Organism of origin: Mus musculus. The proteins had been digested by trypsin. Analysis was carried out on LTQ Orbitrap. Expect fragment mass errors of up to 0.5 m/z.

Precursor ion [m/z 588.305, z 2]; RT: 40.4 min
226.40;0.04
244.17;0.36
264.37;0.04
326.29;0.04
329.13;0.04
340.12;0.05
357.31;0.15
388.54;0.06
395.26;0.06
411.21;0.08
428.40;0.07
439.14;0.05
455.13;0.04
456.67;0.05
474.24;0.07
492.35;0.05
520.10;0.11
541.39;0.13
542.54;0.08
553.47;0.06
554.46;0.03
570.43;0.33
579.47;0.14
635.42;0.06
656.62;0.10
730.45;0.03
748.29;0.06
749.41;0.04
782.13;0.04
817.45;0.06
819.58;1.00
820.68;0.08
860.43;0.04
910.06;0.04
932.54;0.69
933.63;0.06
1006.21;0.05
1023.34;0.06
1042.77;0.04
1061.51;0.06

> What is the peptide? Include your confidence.
DQIYDIFQK(+6) - 99%

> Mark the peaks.
244.17 = b2 | 264.37 = y2-NH3 | 340.12 = b3-NH3 | 357.31 = b3 | 411.21 = y3-NH3 | 428.40 = y3 | 492.35 = a4 | 520.10 = b4 | 541.39 = y4 | 579.47 = prec-H2O++ | 635.42 = b5 | 656.62 = y5 | 730.45 = b6-H2O | 748.29 = b6 | 749.41 = b6 isotope | 819.58 = y6 | 820.68 = y6 isotope | 932.54 = y7 | 933.63 = y7 isotope | 1042.77 = y8-H2O

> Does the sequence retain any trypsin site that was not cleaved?
No, none.

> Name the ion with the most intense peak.
The peak at m/z 819.58 is assigned to y6, which represents the last 6 residues (YDIFQK), charge 1+.

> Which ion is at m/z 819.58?
m/z 819.58 is y6: the last 6 residues (YDIFQK), charge 1+.

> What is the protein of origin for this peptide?
Eukaryotic initiation factor 4A-I (Eif4a1, P60843), residues 194 to 202.